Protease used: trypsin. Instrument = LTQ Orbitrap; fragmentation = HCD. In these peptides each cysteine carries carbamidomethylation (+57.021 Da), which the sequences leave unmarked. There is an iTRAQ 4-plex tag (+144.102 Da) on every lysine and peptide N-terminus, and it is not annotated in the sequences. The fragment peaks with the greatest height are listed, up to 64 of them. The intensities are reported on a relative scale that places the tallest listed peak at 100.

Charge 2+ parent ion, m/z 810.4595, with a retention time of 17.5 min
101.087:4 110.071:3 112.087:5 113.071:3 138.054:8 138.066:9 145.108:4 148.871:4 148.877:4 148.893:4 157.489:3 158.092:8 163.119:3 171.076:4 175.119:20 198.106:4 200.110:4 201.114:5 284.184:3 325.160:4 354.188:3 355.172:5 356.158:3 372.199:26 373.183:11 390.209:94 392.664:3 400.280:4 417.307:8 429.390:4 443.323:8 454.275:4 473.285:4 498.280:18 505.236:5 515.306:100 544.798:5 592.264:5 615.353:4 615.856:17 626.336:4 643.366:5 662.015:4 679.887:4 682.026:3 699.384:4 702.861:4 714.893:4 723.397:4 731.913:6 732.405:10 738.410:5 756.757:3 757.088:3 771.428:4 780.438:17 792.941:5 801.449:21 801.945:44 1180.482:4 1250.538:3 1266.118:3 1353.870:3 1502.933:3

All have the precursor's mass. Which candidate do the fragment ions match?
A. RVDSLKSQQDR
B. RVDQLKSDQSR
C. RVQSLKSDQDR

Answer: B

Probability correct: 0.99
Peak assignments:
imm(R-NH3): 112.087
intact tag: 145.108
y1-NH3: 158.092
y1: 175.119
y3-H2O: 372.199
y3-NH3: 373.183
y3: 390.209
b2: 400.280
b3-NH3: 498.280
y4: 505.236
b3: 515.306
y8-NH3^2: 544.798
y5: 592.264
b8^2: 615.856
b4-NH3: 626.336
b4: 643.366
b9^2: 679.887
b10-NH3^2: 714.893
b10^2: 723.397
p-H2O^2: 801.449
p-NH3^2: 801.945